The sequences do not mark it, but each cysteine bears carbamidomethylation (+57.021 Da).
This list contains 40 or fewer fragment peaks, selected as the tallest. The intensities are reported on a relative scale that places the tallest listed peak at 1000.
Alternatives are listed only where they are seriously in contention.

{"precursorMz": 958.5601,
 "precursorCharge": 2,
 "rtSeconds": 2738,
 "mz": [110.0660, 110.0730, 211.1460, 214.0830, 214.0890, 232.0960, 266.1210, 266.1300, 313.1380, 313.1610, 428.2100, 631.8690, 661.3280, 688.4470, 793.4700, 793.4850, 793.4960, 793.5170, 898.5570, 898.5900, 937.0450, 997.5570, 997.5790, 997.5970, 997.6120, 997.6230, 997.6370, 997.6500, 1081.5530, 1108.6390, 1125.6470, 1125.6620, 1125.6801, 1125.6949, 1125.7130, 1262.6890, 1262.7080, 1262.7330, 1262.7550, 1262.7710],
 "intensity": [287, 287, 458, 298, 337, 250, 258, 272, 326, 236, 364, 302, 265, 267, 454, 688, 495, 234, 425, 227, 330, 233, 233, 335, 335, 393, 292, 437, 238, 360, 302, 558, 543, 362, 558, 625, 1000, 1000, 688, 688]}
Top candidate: no peptide assigned
Observed mass: 1915.106 Da

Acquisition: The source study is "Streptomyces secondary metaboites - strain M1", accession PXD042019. The sample under study is from Streptomyces globisporus. Mycelium sonicated in ammonium bicarbonate, TCA/acetone precipitation, reduction, alkylation, trypsin/Lys-C digestion; microflow C18 LC (90 min gradient) on TripleTOF 5600, positive ESI, data-dependent acquisition. The protease here was trypsin. Note that the instrument was TripleTOF 5600.